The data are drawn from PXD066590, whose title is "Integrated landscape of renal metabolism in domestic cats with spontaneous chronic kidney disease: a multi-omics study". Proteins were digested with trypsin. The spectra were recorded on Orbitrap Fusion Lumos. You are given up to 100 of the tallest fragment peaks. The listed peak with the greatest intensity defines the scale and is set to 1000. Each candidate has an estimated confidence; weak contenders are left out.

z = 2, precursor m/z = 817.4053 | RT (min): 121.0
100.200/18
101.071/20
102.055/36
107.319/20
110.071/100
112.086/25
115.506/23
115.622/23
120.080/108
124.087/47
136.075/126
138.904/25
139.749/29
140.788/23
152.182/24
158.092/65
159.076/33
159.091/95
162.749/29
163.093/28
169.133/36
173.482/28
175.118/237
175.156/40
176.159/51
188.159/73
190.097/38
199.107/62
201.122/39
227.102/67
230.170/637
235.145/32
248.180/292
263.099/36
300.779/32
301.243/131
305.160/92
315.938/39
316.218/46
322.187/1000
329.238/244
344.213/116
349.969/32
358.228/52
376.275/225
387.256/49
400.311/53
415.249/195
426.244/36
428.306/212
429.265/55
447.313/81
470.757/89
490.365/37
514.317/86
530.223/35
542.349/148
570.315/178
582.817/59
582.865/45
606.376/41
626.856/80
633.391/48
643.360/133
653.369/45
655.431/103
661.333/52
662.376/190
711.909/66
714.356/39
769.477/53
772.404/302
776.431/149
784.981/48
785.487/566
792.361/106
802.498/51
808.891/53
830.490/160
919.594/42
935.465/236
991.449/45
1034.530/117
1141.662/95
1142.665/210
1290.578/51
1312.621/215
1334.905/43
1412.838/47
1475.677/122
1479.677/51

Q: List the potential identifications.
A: (tmt)-NAVEEYVYDFR (high)

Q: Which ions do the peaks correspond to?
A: 102.055 is immonium E; 112.086 is immonium R-NH3; 120.080 is immonium F; 136.075 is immonium Y; 158.092 is y1-NH3; 175.118 is y1; 230.170 is tag ion; 305.160 is y2-NH3; 316.218 is a1; 322.187 is y2; 344.213 is b1; 387.256 is a2; 415.249 is b2; 514.317 is b3; 643.360 is b4; 772.404 is b5; 808.891 is precursor-NH3++; 935.465 is b6; 991.449 is y7; 1034.530 is b7; 1312.621 is b9

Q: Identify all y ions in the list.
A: y1, y2 and y7.